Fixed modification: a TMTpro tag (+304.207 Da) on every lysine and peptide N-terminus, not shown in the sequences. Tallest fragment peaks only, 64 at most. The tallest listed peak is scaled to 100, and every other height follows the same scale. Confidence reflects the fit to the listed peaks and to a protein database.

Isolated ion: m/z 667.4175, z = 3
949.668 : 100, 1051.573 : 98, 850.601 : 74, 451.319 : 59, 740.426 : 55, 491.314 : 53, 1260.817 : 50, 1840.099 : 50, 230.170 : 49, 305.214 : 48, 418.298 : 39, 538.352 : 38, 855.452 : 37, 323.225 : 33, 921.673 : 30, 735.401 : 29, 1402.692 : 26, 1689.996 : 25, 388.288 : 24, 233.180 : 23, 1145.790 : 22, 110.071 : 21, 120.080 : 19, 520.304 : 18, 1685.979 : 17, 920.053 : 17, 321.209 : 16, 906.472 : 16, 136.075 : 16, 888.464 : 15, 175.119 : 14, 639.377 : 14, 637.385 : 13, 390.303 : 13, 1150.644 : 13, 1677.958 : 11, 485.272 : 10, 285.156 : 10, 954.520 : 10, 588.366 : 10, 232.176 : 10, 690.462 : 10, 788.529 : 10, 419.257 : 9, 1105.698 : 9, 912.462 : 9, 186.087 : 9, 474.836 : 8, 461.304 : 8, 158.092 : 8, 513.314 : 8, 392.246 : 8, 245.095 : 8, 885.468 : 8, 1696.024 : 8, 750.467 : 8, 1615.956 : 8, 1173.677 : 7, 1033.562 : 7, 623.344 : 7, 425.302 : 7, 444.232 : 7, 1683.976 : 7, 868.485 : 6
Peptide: IKVPVDW(ox)SK
How sure: probable
PTMs: oxidation on W7; Calculated monoisotopic mass: 1999.2288 Da; Precursor mass error: +0.9 ppm; Intensity explained: 49%; Cleavages seen: 8 of 8; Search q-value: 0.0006
Interpreted peaks: 305.214 intact tag | 390.303 a1 | 418.298 b1 | 451.319 y1 | 538.352 y2 | 740.426 y3 | 850.601 b2 | 855.452 y4 | 921.673 a3 | 949.668 b3 | 954.520 y5 | 1033.562 y6-H2O | 1051.573 y6 | 1145.790 b5 | 1150.644 y7 | 1260.817 b6

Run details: The sample analysed here came from Mus musculus. Conditions of this sample: strain: C57BL/6J; genotype: wild type; mixed in run: ages 6, 15, 24 and 30 months. Enzyme used for proteolysis: trypsin. The experiment used Orbitrap Fusion Lumos as its mass spectrometer.